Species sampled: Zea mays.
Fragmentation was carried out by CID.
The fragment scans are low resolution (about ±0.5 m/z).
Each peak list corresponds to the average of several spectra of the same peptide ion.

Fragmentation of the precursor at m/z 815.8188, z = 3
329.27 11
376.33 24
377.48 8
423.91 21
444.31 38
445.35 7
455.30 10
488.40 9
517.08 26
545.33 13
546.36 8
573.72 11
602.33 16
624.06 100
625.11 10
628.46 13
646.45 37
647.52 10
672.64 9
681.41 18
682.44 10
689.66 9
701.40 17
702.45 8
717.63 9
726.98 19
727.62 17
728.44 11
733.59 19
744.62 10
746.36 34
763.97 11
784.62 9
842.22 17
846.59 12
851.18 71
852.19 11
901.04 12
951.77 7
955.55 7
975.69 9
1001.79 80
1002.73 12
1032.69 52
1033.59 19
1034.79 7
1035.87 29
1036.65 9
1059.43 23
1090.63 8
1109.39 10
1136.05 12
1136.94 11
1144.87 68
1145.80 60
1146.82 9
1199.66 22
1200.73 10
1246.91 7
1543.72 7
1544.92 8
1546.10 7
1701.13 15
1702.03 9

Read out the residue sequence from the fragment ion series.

For the precursor at m/z 815.8188 in charge state 3+, the neutral mass is 2444.435 Da.

y series from the C-terminal end, starting value H2O + H+ (19.018):
y1 376.33: +357.31 = K(+229.16)
y2 733.59: +357.26 = K(+229.16)
y3 846.59: +113.00 = L/I
y4 975.69: +129.10 = E
y5 1032.69: +57.00 = G
y6 1145.80: +113.11 = L/I
y7 1246.91: +101.11 = T
y? 1701.13: +454.22 = perhaps K(+229.16) + P (order unknown)
Final y -> MH+: 744.31 = a stretch of undetermined residues

Take a proton (1.007) as the start and read the b series from the N-terminus:
b1 329.27: +328.26 = V with the terminal +229.16
b2 444.31: +115.04 = D
b3 545.33: +101.02 = T
b4 646.45: +101.12 = T
b? 955.55: +309.10 = a stretch of undetermined residues
b? 1199.66: +244.11 = perhaps D + E, or F + P, or L/I + M, or M(+15.99) + P (order unknown)

b 646.45 plus y 1701.13 differs from the neutral mass plus two protons by 98.87 = V
b 955.55 plus y 1701.13 differs from the neutral mass plus two protons by 210.23 = perhaps L/I + P (order unknown)

These singly charged ions give only part of the sequence: (+229.16)-VDTTV[gap 210.23][gap 244.11]TLGELK(+229.16)K(+229.16). Read L as L or I.

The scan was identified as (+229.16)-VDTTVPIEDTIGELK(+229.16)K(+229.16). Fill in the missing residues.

PI weighs 210.137, for the gap of 210.23.
ED weighs 244.070, for the gap of 244.11.
Whole peptide: calculated 2444.435 Da, measured 2444.435.

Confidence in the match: 99%
Assigned peaks: y(1) 376.33; y(2) 733.59; y(3) 846.59; y(3)++ 423.91; y(4) 975.69; y(4)++ 488.40; y(5) 1032.69; y(5)++ 517.08; y(6) 1145.80; y(6)++ 573.72; y(7) 1246.91; y(7)++ 624.06; y(8)++ 681.41; y(9)++ 746.36; y(11) 1701.13; y(11)++ 851.18; y(12)++ 901.04; y(14)++ 1001.79; y(15)++ 1059.43; b(1) 329.27; b(2) 444.31; b(3) 545.33; b(4) 646.45; b(7) 955.55; b(9) 1199.66; b(15)++ 1035.87; y(8)-H2O++ 672.64; y(11)-H2O++ 842.22; b(12)-H2O++ 726.98; b(4)-H2O or y(13)-H2O+++ 628.46; y(1) isotope 377.48; b(2) isotope 445.35; b(4) isotope 647.52; y(5) isotope 1033.59; y(6) isotope 1146.82; b(9) isotope 1200.73; y(11) isotope 1702.03